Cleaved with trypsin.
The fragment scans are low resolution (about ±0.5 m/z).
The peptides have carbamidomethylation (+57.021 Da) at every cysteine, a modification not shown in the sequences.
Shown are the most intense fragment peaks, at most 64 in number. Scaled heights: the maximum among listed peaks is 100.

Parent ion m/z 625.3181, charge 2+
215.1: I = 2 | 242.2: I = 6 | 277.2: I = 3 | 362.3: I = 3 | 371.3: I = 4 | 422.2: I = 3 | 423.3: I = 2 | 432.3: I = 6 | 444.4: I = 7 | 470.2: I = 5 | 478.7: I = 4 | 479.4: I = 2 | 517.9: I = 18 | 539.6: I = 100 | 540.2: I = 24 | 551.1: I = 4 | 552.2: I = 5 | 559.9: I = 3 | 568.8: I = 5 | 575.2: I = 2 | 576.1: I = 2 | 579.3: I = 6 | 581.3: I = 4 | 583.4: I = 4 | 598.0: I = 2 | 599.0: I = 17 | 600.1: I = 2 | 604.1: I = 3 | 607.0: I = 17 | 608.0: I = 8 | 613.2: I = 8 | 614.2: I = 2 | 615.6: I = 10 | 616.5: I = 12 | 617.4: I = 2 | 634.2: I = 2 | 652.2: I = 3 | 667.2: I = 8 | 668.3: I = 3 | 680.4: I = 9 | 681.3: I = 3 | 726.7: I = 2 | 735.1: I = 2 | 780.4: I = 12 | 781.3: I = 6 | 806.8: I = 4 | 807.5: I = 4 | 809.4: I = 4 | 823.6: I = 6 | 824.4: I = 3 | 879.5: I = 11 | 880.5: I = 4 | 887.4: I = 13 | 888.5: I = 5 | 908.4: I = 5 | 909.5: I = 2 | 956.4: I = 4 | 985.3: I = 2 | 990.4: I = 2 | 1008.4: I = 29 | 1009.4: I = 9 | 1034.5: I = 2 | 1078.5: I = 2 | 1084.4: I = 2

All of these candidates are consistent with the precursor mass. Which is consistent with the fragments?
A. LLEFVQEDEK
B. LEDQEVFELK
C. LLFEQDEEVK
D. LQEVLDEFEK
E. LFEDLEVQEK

D fits best.

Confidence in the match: very strong, 99%
Assigned peaks:
242.2: b2
371.3: b3
470.2: b4
552.2: y4
583.4: b5
616.5: parent-18^2
667.2: y5
668.3: y5+i
680.4: b6-18
780.4: y6
781.3: y6+i
809.4: b7-18
879.5: y7
880.5: y7+i
956.4: b8-18
990.4: y8-18
1008.4: y8
1009.4: y8+i